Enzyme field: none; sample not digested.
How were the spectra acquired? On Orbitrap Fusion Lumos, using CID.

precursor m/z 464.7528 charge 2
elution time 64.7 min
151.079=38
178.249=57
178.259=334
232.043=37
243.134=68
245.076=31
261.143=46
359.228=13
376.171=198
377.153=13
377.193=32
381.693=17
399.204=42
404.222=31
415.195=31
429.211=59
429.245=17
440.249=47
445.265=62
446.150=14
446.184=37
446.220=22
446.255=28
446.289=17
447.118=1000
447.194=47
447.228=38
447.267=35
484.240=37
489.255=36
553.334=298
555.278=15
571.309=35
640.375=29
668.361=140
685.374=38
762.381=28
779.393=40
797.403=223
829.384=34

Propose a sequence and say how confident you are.
GVSPVIDEL, 99%

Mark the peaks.
y2-H2O 243.134; y2 261.143; y3 376.171; b5 440.249; y4 489.255; b6 553.334; b7 668.361; y6 685.374; b8-H2O 779.393; b8 797.403

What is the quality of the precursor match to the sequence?
Using the theoretical m/z of 464.7529, one obtains an error of -0.3 ppm.

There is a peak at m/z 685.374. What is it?
The ion y6 gives the peak at m/z 685.374; it corresponds to the last 6 residues (PVIDEL), charge 1+.

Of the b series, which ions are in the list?
b5, b6, b7 and b8.

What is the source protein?
Probable E3 ubiquitin-protein ligase HERC1 (HERC1, Q15751), residues 1455 to 1463.